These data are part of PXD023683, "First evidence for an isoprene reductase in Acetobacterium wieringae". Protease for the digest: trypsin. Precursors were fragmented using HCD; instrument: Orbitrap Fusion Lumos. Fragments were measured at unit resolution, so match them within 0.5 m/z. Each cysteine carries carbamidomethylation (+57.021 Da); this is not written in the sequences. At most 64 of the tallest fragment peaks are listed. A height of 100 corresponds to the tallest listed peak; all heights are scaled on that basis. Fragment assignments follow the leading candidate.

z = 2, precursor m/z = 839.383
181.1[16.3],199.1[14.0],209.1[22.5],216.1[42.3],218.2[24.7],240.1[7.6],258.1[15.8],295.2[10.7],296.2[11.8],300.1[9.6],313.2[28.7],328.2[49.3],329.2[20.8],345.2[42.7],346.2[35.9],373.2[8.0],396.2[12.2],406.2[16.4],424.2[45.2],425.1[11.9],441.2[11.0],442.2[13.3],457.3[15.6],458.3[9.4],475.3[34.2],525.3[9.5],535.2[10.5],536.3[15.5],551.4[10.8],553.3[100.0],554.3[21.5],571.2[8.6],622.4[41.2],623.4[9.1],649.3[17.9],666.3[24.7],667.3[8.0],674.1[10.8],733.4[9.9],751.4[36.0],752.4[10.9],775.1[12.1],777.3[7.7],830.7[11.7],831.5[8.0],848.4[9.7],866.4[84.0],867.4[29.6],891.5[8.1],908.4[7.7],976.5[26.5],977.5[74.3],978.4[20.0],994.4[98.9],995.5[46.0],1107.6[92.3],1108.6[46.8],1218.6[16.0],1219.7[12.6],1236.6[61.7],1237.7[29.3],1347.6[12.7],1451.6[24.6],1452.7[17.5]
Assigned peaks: y2 +AK 218.2, y4 +EQ 475.3, y5 +F 622.4, y6 +E 751.4, y7 +D 866.4, y8 +Q 994.4, y9 +I 1107.6, y10 +E 1236.6, y12 +SQ 1451.6, y13++ +P 775.1, b4 442.2, b5 +E 571.2, y3-H2O 328.2, y4-H2O 457.3, y6-H2O 733.4, y7-H2O 848.4, y8-H2O 976.5, y8-NH3 977.5, y10-H2O 1218.6, y11-NH3 1347.6, b2-H2O 209.1, b3-H2O 296.2, b4-H2O 424.2, b5-H2O 553.3, b6-H2O 666.3, a2 199.1, p-H2O++ 830.7, y5 isotope 623.4, y6 isotope 752.4, y7 isotope 867.4, y8-NH3 isotope 978.4, y8 isotope 995.5, y9 isotope 1108.6, y10-H2O isotope 1219.7, y10 isotope 1237.7, y12 isotope 1452.7
Ranking:
  EPSQEIQDEFEQAK, probability 0.99
Mods: none
Bond coverage: 10 of 13
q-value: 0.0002
Neutral mass: 1676.751 Da
Order taken from the database: S3-Q4, E11-Q12, A13-K14